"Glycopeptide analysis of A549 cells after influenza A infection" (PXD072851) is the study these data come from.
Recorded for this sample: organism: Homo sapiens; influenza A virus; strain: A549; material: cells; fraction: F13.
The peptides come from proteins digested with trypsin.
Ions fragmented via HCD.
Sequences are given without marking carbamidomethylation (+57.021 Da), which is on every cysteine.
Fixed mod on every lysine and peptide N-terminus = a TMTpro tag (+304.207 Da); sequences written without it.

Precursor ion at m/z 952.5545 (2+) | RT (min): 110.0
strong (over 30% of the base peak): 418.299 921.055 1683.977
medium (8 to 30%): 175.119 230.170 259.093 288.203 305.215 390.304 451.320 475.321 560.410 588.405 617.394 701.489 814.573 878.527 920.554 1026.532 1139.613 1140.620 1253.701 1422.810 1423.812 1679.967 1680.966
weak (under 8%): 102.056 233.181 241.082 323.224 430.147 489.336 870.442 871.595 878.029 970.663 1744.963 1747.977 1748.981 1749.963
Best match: LGLLLGVGGQM(+15.99)QELR (prob. 0.99)
Molecular formula: C77[13C]7H147N21[15N]2O24S | Error: +3.1 ppm | Protein match: H/ACA ribonucleoprotein complex subunit DKC1 (DKC1, O60832) | Precursor neutral mass: 1903.094 Da
Matched peaks: 418.299 (b(1)) | 588.405 (b(3)) | 175.119 (y(1)) | 701.489 (b(4)) | 305.215 (tag ion) | 390.304 (a(1)) | 475.321 (b(2)) | 920.554 (p-CH4SO^2) | 288.203 (y(2)) | 1026.532 (y(10)-CH4SO) | 814.573 (b(5)) | 1139.613 (y(11)-CH4SO) | 560.410 (a(3)) | 1422.810 (y(14)-CH4SO) | 871.595 (b(6)) | 870.442 (y(8)-CH4SO) | 102.056 (imm(E)) | 970.663 (b(7))